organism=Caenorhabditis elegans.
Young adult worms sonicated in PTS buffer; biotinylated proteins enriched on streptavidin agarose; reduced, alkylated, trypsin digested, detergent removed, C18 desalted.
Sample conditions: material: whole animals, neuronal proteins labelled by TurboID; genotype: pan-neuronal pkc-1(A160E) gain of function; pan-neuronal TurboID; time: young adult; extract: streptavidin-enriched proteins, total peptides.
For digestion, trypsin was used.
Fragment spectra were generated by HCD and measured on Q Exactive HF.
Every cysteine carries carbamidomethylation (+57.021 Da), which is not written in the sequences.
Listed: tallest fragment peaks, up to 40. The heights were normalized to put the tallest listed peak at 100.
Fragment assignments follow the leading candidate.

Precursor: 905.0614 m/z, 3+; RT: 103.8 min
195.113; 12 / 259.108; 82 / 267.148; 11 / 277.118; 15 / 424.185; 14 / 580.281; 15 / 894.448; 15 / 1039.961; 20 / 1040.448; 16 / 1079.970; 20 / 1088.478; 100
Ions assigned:
| m/z | ion |
|---|---|
| 195.11 | internal PP |
| 259.11 | b2-H2O |
| 277.12 | b2 |
| 424.19 | b3 |
| 580.28 | y5 |
| 894.45 | y8 |
| 1039.96 | y19(2+) |
| 1079.97 | y20-NH3(2+) |
| 1088.48 | y20(2+) |
Peptide matches:
1. (ac)-SFFNPPANSNHGYNDDVNTGYNAR (0.90)
Mods: acetylation on the N-terminus
Formula: C117H161N35O41
Monoisotopic mass: 2712.1589 Da
Share of listed intensity explained: 91%
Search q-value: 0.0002
Precursor neutral mass: 2712.162 Da
Residues whose order the peaks leave open: S1-F2, P6-D16, V17-T19, G20-R24